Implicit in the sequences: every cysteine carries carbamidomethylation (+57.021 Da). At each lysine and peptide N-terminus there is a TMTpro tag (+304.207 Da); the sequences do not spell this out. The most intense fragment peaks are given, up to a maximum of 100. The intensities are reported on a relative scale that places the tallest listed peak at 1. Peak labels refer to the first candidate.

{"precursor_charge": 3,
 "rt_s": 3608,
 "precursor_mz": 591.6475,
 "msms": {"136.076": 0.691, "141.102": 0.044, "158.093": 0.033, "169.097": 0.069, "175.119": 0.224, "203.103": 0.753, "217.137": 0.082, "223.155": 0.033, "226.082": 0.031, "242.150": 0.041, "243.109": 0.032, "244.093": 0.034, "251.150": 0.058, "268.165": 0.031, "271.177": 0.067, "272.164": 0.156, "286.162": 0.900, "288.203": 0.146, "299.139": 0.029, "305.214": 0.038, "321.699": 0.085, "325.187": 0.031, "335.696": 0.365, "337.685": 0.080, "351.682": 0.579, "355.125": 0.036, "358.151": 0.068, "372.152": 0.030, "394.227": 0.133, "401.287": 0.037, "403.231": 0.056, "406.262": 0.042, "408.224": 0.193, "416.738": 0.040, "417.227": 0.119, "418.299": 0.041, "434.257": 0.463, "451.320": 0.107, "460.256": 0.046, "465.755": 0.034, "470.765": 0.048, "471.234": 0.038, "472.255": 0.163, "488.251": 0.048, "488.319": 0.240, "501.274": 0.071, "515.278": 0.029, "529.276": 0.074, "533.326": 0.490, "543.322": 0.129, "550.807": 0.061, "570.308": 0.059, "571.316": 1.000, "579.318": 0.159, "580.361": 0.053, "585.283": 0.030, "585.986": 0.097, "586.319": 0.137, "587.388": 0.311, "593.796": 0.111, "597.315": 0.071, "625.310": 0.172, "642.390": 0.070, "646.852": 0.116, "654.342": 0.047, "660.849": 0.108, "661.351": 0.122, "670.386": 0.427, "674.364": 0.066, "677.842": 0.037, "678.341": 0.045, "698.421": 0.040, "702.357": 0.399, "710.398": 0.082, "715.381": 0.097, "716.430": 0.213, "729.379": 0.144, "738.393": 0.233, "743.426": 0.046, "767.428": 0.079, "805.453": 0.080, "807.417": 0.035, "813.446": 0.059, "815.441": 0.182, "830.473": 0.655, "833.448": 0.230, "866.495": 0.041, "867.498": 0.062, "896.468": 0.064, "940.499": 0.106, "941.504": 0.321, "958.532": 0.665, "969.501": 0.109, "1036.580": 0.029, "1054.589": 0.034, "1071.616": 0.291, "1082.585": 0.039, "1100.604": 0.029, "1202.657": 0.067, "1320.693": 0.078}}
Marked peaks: {"y2+": 203.103, "y9+": 940.499, "b1+": 418.299, "b2+": 533.326, "b3+": 670.386, "b3++": 335.696, "b4+": 833.448, "b4++": 417.227, "b5++": 465.755, "b6++": 501.274, "b7+": 1100.604, "b7++": 550.807, "b8++": 579.318, "b9+": 1320.693, "b9++": 660.849, "b10++": 729.379, "b4-H2O+": 815.441, "b4-H2O++": 408.224, "b8-H2O++": 570.308, "a3+": 642.390, "a4+": 805.453, "int(PAV)": 268.165, "int(PAVG)": 325.187, "int(GYH)": 358.151, "int(GYHL)": 471.234, "int(PAVGY)": 488.251, "int(PAVGYH)": 625.310, "immonium Y": 136.076, "whole tag": 305.214, "b9++ iso1": 661.351}
Proposed peptides:
1) LDHYPAVGYHLPS - 99%
Chemical formula: C77[13C]7H122N18[15N]2O22 | Monoisotopic mass: 1771.9218 Da | Share of listed intensity explained: 33% | Protein: Contactin-associated protein-like 2 (Cntnap2, Q9CPW0) | Protein positions: 1129-1141 | Measured neutral mass: 1771.921 Da | Specificity: one end was not made by the enzyme | Residues whose order the peaks leave open: P12-S13

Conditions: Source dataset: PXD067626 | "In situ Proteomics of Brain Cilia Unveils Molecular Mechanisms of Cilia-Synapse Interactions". The sample was obtained from Mus musculus. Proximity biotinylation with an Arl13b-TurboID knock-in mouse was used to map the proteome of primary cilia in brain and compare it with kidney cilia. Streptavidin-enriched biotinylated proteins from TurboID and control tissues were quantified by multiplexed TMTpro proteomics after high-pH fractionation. Sample conditions: extract: streptavidin-enriched biotinylated proteins; fraction: fraction 5. The digest was prepared with trypsin. How were the ions fragmented? By HCD.